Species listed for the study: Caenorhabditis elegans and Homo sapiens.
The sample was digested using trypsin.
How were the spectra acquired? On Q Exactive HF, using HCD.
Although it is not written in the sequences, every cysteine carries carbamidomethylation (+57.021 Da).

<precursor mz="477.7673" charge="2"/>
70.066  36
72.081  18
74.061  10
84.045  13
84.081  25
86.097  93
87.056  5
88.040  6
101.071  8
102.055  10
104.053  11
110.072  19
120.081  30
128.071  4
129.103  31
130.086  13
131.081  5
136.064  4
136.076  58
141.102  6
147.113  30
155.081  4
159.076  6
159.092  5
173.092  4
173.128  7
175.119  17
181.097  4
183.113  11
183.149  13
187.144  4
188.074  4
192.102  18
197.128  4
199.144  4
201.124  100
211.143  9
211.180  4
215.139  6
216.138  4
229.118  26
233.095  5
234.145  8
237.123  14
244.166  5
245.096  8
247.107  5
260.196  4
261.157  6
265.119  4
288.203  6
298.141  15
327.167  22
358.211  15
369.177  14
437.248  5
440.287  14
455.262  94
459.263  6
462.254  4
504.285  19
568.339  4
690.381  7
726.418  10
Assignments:
147.11: y1 +K
261.16: y2 +N
358.21: y3 +P
455.26: y4 +P
568.34: y5 +I
726.42: y7 +SA
229.12: b2 +DL
129.10: y1-H2O
130.09: y1-NH3
437.25: y4-H2O
298.14: b3-H2O
369.18: b4-H2O
88.04: a1
201.12: a2
131.08: internal SA-CO
159.08: internal SA
183.15: internal IP-CO
211.14: internal IP
70.07: Imm-P
84.08: Imm-K-NH3
86.10: Imm-L/I
87.06: Imm-N
Putative IDs: {"DLSAIPPNK": "99%"}
PTMs: none; Molecular formula: C42H71N11O14; Calculated monoisotopic mass: 953.5182 Da; Intensity explained: 57%; Bonds covered: 6 of 8; Source protein: TLC domain-containing protein fld-1 (fld-1, G5EF48); Location: 95-103